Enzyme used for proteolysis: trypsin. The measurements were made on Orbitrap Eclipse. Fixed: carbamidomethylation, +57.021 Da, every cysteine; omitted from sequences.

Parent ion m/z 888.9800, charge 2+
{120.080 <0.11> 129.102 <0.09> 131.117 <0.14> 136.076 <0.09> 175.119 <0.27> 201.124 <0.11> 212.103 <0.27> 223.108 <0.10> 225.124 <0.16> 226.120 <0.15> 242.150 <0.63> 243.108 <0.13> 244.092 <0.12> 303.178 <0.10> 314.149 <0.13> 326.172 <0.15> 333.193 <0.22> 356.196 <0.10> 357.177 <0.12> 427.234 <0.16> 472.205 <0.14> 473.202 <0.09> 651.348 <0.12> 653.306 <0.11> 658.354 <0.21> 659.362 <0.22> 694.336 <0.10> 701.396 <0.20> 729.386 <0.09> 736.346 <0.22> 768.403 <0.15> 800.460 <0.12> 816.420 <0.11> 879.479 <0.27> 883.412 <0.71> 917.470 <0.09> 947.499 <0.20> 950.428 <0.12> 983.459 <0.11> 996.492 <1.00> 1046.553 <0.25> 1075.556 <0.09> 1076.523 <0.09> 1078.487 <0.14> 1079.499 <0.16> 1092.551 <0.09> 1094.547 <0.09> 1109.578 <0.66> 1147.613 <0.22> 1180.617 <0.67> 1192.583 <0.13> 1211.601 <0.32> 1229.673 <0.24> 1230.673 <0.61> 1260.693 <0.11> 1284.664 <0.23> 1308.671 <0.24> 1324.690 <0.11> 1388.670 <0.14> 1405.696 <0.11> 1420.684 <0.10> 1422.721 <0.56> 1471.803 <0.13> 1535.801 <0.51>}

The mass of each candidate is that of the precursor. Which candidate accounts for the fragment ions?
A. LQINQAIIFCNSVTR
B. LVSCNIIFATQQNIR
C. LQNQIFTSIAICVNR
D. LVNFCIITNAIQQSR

A fits best. How many b and y ions does each candidate match? 11 for A, 4 for B, 7 for C and 4 for D.

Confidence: 99%
What each peak is: 120.080 is Imm-F; 175.119 is y1+; 201.124 is internal VT; 225.124 is b2-NH3+; 242.150 is b2+; 243.108 is internal NQ; 314.149 is internal NQA; 356.196 is internal QIN; 651.348 is b6-NH3+; 736.346 is y6+; 768.403 is y13++; 883.412 is y7+; 996.492 is y8+; 1092.551 is y9-NH3+; 1109.578 is y9+; 1180.617 is y10+; 1308.671 is y11+; 1405.696 is y12-NH3+; 1422.721 is y12+; 1535.801 is y13+
Apparently also in the isolation window: AVAPNLTYM[+15.9949]VGEVIGAR (2+), giving 303.178 is y3+; 701.396 is y7+; 800.460 is y8+; 947.499 is y9+; 1324.690 is y12+